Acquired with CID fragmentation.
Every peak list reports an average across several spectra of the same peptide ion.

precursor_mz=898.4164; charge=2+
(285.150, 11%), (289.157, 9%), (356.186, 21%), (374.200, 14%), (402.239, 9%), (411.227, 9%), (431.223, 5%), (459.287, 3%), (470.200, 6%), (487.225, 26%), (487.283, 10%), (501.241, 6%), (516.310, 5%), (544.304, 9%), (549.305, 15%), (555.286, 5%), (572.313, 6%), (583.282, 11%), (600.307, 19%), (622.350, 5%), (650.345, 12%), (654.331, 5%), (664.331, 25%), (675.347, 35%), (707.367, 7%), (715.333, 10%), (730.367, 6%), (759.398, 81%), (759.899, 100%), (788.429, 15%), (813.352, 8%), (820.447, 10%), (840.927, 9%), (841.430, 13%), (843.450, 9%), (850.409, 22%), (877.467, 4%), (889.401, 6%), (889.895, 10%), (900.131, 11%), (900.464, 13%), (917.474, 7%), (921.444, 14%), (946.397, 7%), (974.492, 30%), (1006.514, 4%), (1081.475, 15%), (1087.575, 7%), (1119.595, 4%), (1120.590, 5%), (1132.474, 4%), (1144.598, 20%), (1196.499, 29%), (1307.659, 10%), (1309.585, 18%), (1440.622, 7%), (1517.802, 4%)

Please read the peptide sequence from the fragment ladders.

Precursor at m/z 898.4164 and 2+, hence neutral mass 1794.818 Da.

y ladder, starting at 19.018 for water plus a proton, read from the C-terminus:
y2 289.157: +270.139 = a gap that may be N + R (this step gives no order)
y3 402.239: +113.082 = L/I
y4 549.305: +147.066 = F
y5 664.331: +115.026 = D
y6 850.409: +186.078 = W
y7 921.444: +71.035 = A
y? 1081.475: +160.031 = a gap that may be C + G (this step gives no order)
y? 1196.499: +115.024 = D
y? 1309.585: +113.086 = L/I
y? 1440.622: +131.037 = M
Beyond the last y ion, up to the whole peptide (MH+): 355.20 = an open gap

b ions, from the N-terminus, starting at a proton (1.007):
b? 285.150: +284.143 = a gap that may be F + H, or Q + R (this step gives no order)
b? 356.186: +71.036 = A
b? 487.225: +131.039 = M
b? 600.307: +113.082 = L/I
b? 715.333: +115.026 = D
b? 946.397: +231.064 = a gap that may be C + Q (this step gives no order)
b? 1132.474: +186.077 = W

From these steps alone: <gap 284.143>AMLD<gap 160.031>AWDFL<gap 270.139>. Leu and Ile weigh the same, so both are written L.

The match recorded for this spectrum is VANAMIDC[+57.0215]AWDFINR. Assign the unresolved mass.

The gap of 284.143 is VAN, calculated 284.148.
The gap of 160.031 is C[+57.0215], calculated 160.031.
The gap of 270.139 is NR, calculated 270.144.
Total: 1794.818 Da calculated, 1794.818 Da from the precursor.

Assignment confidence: high
Fragment assignments:
285.15 b3
289.16 y2
356.19 b4
402.24 y3
470.20 b5-NH3
487.23 b5
549.31 y4
572.31 a6
583.28 b6-NH3
600.31 b6
664.33 y5
715.33 b7
813.35 y13²⁺
850.41 y6
889.40 precursor-H2O²⁺
889.90 precursor-NH3²⁺
921.44 y7
946.40 b9
1081.48 y8
1132.47 b10
1196.50 y9
1309.59 y10
1440.62 y11